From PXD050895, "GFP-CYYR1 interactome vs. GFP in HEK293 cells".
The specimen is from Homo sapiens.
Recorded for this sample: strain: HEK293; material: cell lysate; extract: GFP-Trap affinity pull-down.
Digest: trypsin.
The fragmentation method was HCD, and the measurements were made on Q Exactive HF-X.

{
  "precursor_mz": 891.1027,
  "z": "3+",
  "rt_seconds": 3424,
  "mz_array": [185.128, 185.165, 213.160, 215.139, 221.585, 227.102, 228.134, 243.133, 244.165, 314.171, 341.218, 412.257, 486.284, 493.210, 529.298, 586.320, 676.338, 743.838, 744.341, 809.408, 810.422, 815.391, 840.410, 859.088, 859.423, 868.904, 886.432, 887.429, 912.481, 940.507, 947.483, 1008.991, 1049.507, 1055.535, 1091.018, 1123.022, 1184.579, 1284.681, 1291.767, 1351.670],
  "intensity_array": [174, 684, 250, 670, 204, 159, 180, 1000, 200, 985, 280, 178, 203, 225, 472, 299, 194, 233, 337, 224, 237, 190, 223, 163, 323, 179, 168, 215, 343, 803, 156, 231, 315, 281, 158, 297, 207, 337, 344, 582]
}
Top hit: LEALM(ox)CTNPEIKQEDPTNVGPEVK
Probability: 90%
Also possible: none
Modified residues: oxidation on M5; Theoretical neutral mass: 2670.2881 Da; Error: -0.7 ppm; Share of listed intensity explained: 43%; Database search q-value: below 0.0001; From protein: Constitutive coactivator of peroxisome proliferator-activated receptor gamma (FAM120B, Q96EK7); Location: 542-565; Protein's organism: Homo sapiens; Neutral mass: 2670.286 Da
Ion assignments: 529.298: y5, 940.507: y9, 1055.535: y10, 1184.579: y11, 947.483: y17 2+, 1049.507: y19 2+, 1123.022: y20 2+, 243.133: b2, 314.171: b3, 215.139: a2, 185.128: int AL, 227.102: int PE